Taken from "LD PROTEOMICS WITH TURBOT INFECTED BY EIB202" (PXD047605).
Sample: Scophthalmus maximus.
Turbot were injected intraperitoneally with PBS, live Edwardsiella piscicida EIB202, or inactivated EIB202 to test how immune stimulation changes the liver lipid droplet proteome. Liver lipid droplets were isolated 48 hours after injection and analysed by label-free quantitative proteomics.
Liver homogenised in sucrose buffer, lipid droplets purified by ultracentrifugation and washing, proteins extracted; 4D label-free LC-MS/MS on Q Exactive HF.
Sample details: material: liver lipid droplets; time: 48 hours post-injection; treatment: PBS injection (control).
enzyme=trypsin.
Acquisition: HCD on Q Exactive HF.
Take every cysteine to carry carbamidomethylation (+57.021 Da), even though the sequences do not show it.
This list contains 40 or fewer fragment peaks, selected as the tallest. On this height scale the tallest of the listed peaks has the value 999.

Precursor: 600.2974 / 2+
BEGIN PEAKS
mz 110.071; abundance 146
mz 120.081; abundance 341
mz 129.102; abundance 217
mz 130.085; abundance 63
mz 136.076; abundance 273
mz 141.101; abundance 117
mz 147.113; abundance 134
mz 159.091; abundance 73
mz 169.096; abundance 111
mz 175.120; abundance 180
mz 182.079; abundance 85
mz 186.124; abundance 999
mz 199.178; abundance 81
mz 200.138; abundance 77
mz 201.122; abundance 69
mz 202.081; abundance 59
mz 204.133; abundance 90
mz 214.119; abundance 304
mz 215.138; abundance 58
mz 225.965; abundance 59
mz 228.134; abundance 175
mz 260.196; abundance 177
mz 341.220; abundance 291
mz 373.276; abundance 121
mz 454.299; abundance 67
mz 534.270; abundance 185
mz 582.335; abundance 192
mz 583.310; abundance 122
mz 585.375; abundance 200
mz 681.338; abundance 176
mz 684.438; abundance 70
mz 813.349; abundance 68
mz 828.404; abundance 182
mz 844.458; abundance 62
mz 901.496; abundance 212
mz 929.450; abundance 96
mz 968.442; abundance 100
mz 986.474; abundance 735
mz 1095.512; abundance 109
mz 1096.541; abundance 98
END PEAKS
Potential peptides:
1. NVGTFFGCIGK: 99%
Mods: only the fixed ones
Formula: C54H82N14O15S
Theoretical neutral mass: 1198.5805 Da
Precursor mass error: -0.2 ppm
Matched intensity: 50%
Cleavages seen: 7 of 10
Precursor neutral mass: 1198.580 Da
Termini: one end was not made by the enzyme
Order not fixed by the main ion series: N1-V2, G7-I9
Assigned peaks: 120.081 = imm F | 129.102 = y(1)-H2O | 130.085 = y(1)-NH3 | 147.113 = y(1) | 186.124 = a(2) | 204.133 = y(2) | 214.119 = b(2) | 534.270 = y(5) | 681.338 = y(6) | 828.404 = y(7) | 929.450 = y(8) | 986.474 = y(9)